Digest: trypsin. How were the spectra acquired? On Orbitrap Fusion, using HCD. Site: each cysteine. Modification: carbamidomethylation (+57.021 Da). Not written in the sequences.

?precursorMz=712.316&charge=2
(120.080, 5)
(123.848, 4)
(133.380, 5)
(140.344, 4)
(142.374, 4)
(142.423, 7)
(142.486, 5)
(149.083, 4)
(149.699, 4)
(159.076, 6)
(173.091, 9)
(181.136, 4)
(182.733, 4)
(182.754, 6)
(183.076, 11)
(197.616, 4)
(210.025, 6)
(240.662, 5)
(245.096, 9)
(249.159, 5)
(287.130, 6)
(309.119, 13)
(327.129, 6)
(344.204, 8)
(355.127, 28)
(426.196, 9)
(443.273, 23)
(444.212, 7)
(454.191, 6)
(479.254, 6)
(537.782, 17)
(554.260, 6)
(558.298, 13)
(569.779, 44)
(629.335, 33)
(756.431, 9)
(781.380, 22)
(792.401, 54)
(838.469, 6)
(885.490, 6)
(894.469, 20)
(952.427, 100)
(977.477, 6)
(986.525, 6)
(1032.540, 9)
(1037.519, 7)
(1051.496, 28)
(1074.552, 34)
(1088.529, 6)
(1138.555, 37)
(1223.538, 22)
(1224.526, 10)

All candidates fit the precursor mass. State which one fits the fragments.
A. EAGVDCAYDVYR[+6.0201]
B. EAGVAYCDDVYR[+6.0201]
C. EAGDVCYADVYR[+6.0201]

C
Matching the b and y ions to the spectrum gives 7 for A, 5 for B and 9 for C.

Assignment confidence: very high
Fragment annotation: 173.091: a_2; 181.136: y_1; 183.076: b_2-H2O; 344.204: y_2; 355.127: b_4-H2O; 443.273: y_3; 454.191: b_5-H2O; 558.298: y_4; 629.335: y_5; 792.401: y_6; 952.427: y_7; 1051.496: y_8; 1223.538: y_10